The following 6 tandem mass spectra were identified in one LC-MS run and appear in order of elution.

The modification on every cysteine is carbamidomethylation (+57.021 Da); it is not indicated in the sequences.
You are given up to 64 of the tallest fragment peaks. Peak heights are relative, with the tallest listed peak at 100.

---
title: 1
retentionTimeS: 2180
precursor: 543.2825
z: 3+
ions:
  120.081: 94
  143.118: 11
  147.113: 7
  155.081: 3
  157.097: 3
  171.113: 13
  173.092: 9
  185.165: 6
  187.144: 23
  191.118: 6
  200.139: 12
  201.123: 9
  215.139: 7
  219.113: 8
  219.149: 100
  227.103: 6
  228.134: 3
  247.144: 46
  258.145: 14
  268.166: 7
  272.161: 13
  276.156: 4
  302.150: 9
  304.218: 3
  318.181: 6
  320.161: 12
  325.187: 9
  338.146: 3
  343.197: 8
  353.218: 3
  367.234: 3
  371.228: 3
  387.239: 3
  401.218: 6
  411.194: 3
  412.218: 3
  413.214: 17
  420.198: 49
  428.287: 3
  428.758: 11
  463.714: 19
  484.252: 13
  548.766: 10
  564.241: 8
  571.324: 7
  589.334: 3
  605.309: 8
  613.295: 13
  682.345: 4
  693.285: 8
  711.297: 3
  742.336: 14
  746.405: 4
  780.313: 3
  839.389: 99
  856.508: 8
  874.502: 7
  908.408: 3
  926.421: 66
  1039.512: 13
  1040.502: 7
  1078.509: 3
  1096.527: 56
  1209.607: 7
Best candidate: VFATIGLSPEEAHEK, 99%
Intensity explained: 89% | Source protein: Aspartate--tRNA(Asp/Asn) ligase (aspS, P73851) | Order taken from the database: V1-F2
Fragment assignments: 120.081 = F immonium, 143.118 = internal IG-CO, 147.113 = y1, 155.081 = internal AT-H2O, 171.113 = internal IG, 173.092 = internal AT, 187.144 = internal TI-CO, 191.118 = internal FA-CO, 201.123 = internal LS, 215.139 = internal TI, 219.113 = internal FA, 219.149 = a2, 227.103 = internal PE, 247.144 = b2, 258.145 = y2-H2O, 272.161 = internal TIG, 276.156 = y2, 302.150 = internal FAT-H2O, 318.181 = b3, 320.161 = internal FAT, 338.146 = internal EAH, 343.197 = internal ATIG, 371.228 = internal IGLS, 401.218 = b4-H2O, 411.194 = y7-H2O(2+), 413.214 = y3, 420.198 = y7(2+), 463.714 = y8(2+), 484.252 = y4, 548.766 = y10(2+), 564.241 = internal PEEAH, 571.324 = b6-H2O, 589.334 = b6, 605.309 = y11(2+), 613.295 = y5, 682.345 = y13-H2O(2+), 693.285 = internal PEEAHE, 742.336 = y6, 839.389 = y7, 908.408 = y8-H2O, 926.421 = y8, 1039.512 = y9, 1078.509 = y10-H2O, 1096.527 = y10, 1209.607 = y11

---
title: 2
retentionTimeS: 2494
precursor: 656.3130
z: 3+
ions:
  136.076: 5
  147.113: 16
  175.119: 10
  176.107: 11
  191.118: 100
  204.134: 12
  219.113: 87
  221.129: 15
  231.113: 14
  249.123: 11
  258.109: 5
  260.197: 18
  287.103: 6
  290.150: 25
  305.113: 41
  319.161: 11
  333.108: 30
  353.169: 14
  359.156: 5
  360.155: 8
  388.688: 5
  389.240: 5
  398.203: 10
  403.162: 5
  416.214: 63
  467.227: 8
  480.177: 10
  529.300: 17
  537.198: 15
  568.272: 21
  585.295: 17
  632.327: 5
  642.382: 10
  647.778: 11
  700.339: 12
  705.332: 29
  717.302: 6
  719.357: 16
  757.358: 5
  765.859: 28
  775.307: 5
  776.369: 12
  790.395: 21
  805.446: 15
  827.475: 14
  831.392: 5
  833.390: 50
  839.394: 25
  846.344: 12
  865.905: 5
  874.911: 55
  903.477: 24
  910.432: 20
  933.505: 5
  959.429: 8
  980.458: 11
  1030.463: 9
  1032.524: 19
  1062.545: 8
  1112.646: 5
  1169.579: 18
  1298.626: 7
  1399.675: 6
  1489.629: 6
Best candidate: FAAFMTEHELASNEELK, 99%
Intensity explained: 48% | Source protein: Pyruvate dehydrogenase E1 component subunit alpha (pdhA, P74490) | Order taken from the database: N13-E14
Fragment assignments: 147.113 = y1, 191.118 = a2, 219.113 = b2, 260.197 = y2, 290.150 = b3, 389.240 = y3, 585.295 = y10(2+), 632.327 = y5, 700.339 = y12(2+), 719.357 = y6, 765.859 = y13(2+), 790.395 = y7, 839.394 = y14(2+), 865.905 = y15-H2O(2+), 874.911 = y15(2+), 903.477 = y8, 910.432 = y16(2+), 1032.524 = y9, 1169.579 = y10, 1298.626 = y11, 1399.675 = y12

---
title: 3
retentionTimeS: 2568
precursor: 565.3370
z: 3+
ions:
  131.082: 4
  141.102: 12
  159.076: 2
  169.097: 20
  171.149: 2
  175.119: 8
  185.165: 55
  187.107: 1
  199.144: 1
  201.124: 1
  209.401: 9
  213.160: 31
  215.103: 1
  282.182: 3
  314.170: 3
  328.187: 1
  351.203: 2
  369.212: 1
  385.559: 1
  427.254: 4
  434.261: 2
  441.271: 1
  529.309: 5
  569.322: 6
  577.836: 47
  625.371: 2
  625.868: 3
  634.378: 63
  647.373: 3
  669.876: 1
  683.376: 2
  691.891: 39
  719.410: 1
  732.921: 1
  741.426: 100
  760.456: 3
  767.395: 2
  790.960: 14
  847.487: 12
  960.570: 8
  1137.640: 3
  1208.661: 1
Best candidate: IVVDLPGTTLRGPTVR, 90%
Intensity explained: 83% | Source protein: N-acetylmuramoyl-L-alanine amidase (amiA, P73736) | Order taken from the database: P6-R11, G12-V15
Fragment assignments: 131.082 = internal GT-CO, 159.076 = internal GT, 171.149 = internal VV-CO, 175.119 = y1, 185.165 = a2, 187.107 = internal VD-CO, 199.144 = internal VV, 201.124 = internal TV, 213.160 = b2, 215.103 = internal VD, 314.170 = internal VVD, 328.187 = internal VDL, 369.212 = internal LPGT, 427.254 = b4, 441.271 = y8-H2O(2+), 529.309 = y5, 569.322 = y11-NH3(2+), 577.836 = y11(2+), 625.371 = y12-H2O(2+), 625.868 = y12-NH3(2+), 634.378 = y12(2+), 683.376 = y13-NH3(2+), 691.891 = y13(2+), 741.426 = y14(2+), 790.960 = y15(2+), 1137.640 = y11-NH3

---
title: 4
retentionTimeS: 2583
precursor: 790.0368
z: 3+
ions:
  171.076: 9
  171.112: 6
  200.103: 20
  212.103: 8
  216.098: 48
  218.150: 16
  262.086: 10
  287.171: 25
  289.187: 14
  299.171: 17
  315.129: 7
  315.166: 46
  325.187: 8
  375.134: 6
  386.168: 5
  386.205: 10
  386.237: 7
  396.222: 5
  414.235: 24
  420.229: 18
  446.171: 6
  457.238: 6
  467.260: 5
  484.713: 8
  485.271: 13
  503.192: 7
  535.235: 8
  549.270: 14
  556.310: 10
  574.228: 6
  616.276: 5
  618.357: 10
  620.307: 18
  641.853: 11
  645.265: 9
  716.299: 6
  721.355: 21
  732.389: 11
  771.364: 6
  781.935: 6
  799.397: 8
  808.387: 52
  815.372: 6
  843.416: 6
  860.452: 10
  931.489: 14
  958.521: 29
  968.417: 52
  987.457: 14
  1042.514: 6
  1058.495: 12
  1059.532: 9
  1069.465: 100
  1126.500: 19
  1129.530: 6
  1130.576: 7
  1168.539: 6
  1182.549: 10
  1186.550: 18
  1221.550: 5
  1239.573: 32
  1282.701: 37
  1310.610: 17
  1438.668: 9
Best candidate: SGAVVAAQDMGAAGITCSTAEMAAK, 99%
Intensity explained: 72% | Source protein: Phosphoribosylformylglycinamidine synthase subunit PurL (purL, P72644) | Order taken from the database: S1-A3, Q8-D9, A24-K25
Fragment assignments: 171.112 = internal AV, 200.103 = internal AQ, 216.098 = b3, 218.150 = y2, 262.086 = internal TC, 287.171 = a4, 289.187 = y3, 315.129 = internal AQD, 315.166 = b4, 375.134 = internal QDM, 386.168 = internal AAQD, 386.237 = a5, 396.222 = b5-H2O, 414.235 = b5, 420.229 = y4, 446.171 = internal AQDM, 467.260 = b6-H2O, 484.713 = y9(2+), 485.271 = b6, 535.235 = y10(2+), 549.270 = y5, 556.310 = b7, 620.307 = y6, 721.355 = y7, 799.397 = b9, 808.387 = y8, 968.417 = y9, 987.457 = b11, 1058.495 = b12, 1069.465 = y10, 1129.530 = b13, 1168.539 = b14-H2O, 1182.549 = y11, 1186.550 = b14, 1221.550 = y12-H2O, 1239.573 = y12, 1310.610 = y13, 1438.668 = y15

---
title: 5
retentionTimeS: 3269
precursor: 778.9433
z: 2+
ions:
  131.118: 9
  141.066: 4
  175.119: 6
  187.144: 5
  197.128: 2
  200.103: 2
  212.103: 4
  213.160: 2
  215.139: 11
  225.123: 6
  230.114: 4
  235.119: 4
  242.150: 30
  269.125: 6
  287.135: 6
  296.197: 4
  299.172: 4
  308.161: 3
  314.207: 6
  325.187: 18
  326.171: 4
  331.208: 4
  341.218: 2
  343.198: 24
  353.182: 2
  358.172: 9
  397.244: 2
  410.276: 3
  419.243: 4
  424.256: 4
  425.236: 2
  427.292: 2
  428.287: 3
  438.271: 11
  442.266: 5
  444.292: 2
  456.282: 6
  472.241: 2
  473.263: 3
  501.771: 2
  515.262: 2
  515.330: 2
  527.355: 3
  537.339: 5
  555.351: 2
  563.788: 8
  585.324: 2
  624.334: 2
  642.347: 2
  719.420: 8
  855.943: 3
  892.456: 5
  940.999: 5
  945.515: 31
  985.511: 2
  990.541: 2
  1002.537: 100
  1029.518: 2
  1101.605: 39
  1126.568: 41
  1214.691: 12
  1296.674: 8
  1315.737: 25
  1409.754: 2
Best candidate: LQTLVGPEGFALGVR, 99%
Intensity explained: 72% | Source protein: Phenylalanine--tRNA ligase beta subunit (pheT, P74296) | Order taken from the database: L1-Q2, P7-E8, G9-F10, G13-V14
Fragment assignments: 175.119 = y1, 187.144 = internal TL-CO, 197.128 = internal TL-H2O, 212.103 = internal QT-H2O, 213.160 = internal LV, 215.139 = internal TL, 225.123 = b2-NH3, 230.114 = internal QT, 242.150 = b2, 296.197 = internal TLV-H2O, 314.207 = internal TLV, 325.187 = b3-H2O, 326.171 = b3-NH3, 331.208 = y3, 341.218 = internal ALGV, 343.198 = b3, 428.287 = a4, 438.271 = b4-H2O, 442.266 = internal QTLV, 444.292 = y4, 456.282 = b4, 473.263 = y9(2+), 501.771 = y10(2+), 515.330 = y5, 527.355 = a5, 537.339 = b5-H2O, 555.351 = b5, 719.420 = y7, 945.515 = y9, 985.511 = y10-NH3, 1002.537 = y10, 1101.605 = y11, 1214.691 = y12, 1315.737 = y13
Apparently also in the isolation window: GTQAVGLAETLGIPHISTGDMLR, 3+, precursor 779.75. Ions: 287.135 = b3, 358.172 = b4, 419.243 = y3, 892.456 = y8, 1029.518 = y9, 1126.568 = y10, 1296.674 = y12, 1409.754 = y13

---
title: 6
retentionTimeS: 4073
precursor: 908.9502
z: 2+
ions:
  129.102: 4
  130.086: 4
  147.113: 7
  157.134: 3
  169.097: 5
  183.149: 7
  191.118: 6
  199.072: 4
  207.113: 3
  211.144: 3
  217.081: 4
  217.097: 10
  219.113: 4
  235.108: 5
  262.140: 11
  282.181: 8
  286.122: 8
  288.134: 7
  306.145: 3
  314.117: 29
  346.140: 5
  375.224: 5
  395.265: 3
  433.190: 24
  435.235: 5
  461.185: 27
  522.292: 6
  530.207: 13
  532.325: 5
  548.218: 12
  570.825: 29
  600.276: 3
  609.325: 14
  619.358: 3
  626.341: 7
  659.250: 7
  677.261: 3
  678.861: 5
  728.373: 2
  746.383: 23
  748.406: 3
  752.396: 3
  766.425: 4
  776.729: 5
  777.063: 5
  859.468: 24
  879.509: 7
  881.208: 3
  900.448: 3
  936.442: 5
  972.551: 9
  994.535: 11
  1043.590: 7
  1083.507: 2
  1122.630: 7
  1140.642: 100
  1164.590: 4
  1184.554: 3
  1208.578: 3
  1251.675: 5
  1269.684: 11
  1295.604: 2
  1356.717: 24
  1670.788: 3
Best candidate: [Gln->pyro-Glu]-QMAFSEPAILHSFLDK, 99%
Intensity explained: 86% | Source protein: Uroporphyrinogen decarboxylase (hemE, P54224) | Order taken from the database: Q1-A3
Fragment assignments: 129.102 = y1-H2O, 130.086 = y1-NH3, 147.113 = y1, 169.097 = internal PA, 191.118 = internal AF-CO, 199.072 = internal SE-H2O, 207.113 = internal FS-CO, 217.081 = internal SE, 217.097 = internal FS-H2O, 219.113 = internal AF, 235.108 = internal FS, 262.140 = y2, 282.181 = internal PAI, 286.122 = a3, 288.134 = internal AFS-H2O, 306.145 = internal AFS, 314.117 = b3, 375.224 = y3, 395.265 = internal PAIL, 433.190 = a4, 461.185 = b4, 522.292 = y4, 530.207 = b5-H2O, 532.325 = internal PAILH, 548.218 = b5, 570.825 = y10(2+), 609.325 = y5, 619.358 = internal PAILHS, 626.341 = y11-H2O(2+), 659.250 = b6-H2O, 677.261 = b6, 678.861 = y12(2+), 728.373 = y6-H2O, 746.383 = y6, 752.396 = y13(2+), 859.468 = y7, 972.551 = y8, 1043.590 = y9, 1122.630 = y10-H2O, 1140.642 = y10, 1208.578 = b11, 1251.675 = y11-H2O, 1269.684 = y11, 1295.604 = b12, 1356.717 = y12, 1670.788 = b15

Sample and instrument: The sample is from Synechocystis sp. PCC 6803 substr. GT-I. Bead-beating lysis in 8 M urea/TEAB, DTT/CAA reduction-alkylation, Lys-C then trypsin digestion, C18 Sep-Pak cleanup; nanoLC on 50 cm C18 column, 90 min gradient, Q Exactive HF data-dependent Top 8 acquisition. Experimental condition: strain: PCC 6803 substrain GT-I; material: cells; medium: BG-11; setting: turbidostat photobioreactor, artificial day-night light regime, 7% CO2. Digestion: trypsin. Spectra from Q Exactive HF, fragmentation method HCD.